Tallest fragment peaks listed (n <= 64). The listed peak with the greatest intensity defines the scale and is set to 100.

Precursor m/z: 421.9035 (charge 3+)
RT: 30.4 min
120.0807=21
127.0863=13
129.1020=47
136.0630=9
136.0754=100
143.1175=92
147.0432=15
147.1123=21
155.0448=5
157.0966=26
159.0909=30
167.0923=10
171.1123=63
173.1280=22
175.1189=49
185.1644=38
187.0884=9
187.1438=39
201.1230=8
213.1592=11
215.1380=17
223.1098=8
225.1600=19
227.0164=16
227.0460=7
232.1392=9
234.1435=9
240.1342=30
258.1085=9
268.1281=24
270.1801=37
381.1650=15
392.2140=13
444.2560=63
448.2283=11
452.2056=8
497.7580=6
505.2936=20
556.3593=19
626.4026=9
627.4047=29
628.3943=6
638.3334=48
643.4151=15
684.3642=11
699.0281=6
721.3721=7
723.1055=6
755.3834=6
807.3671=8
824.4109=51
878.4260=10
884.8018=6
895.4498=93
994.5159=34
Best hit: VGIVAWH[Carbamidomethyl]PTAR
ID confidence: 90%
Modifications: carbamidomethylation on H7 | Mass error: +0.2 ppm | Matched intensity: 39% | Backbone bonds with an ion: 7 of 10 | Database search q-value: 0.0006 | Residues whose order the peaks leave open: V1-G2, P8-A10
Fragment assignments:
- 895.4498: y7
- 444.2560: y4
- 824.4109: y6
- 175.1189: y1
- 638.3334: y5
- 129.1020: a2
- 270.1801: b3
- 994.5159: y8
- 159.0909: imm W
- 157.0966: b2
- 448.2283: y7 2+
- 878.4260: y7-NH3
- 452.2056: internal AWH[Carbamidomethyl]
- 497.7580: y8 2+

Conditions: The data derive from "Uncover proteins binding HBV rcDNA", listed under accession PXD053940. Sample from Homo sapiens. Recorded for this sample: strain: HepG2-NTCP-K7; material: cell extract; time: 5 min; extract: streptavidin bead pull-down, urea elution. Proteins were cut into peptides with trypsin. Which instrument and fragmentation? Orbitrap Exploris 480 and HCD.